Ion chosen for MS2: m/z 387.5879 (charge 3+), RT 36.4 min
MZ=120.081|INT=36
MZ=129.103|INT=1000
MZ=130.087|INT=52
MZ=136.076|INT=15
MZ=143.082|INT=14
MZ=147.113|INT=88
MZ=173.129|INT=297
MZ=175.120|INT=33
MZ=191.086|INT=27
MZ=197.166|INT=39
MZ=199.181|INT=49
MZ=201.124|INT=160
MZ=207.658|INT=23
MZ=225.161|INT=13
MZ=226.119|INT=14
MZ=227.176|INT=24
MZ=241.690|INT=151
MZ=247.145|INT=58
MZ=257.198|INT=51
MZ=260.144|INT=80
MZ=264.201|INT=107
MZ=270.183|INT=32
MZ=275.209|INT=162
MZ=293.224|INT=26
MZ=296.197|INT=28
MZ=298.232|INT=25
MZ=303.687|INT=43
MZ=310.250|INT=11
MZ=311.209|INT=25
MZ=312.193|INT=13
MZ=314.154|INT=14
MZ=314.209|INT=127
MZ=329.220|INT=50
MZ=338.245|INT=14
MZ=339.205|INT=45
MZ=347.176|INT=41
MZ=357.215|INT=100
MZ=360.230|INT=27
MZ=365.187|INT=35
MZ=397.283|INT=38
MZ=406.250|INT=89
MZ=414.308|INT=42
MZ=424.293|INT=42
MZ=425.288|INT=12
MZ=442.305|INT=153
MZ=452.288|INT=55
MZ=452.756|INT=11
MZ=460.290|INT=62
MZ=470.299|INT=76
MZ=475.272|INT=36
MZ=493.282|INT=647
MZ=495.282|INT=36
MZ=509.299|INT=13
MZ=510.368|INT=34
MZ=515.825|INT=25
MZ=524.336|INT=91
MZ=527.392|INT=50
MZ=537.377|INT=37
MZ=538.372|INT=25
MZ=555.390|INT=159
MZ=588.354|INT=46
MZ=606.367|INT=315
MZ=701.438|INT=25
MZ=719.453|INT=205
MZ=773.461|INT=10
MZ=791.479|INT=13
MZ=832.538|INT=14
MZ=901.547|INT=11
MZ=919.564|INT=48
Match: LKSLLLSMKK
ID confidence: confident
Formula: C53H101N13O13S | Calculated mass: 1159.7363 Da | Intensity explained: 80% | Neutral mass: 1159.742 Da | Order taken from the database: none
Fragment assignments: y1-H2O (129.103); y4 (493.282); y5 (606.367); int SL-CO (173.129); y6 (719.453); y2 (275.209); int SL (201.124); b5 (555.390); b4 (442.305); int SLL (314.209); y9^2+ (524.336); y3 (406.250); y1 (147.113); int MK (260.144); y8^2+ (460.290); y4^2+ (247.145); y1-NH3 (130.087); y2-H2O (257.198); b3 (329.220); a5 (527.392); int LL-CO (199.181); y8 (919.564); y5-H2O (588.354); y5^2+ (303.687); a4 (414.308); b4-H2O (424.293); int SMK (347.176); b5-H2O (537.377); y4-H2O (475.272); int SLL-H2O (296.197); y6^2+ (360.230); y6-H2O (701.438); b3-H2O (311.209); y9-NH3^2+ (515.825); int LL (227.176); y7 (832.538); b3-NH3 (312.193); b2-NH3 (225.161)

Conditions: Taxonomy: Homo sapiens. The protease here was trypsin. Peptide fragmentation: HCD.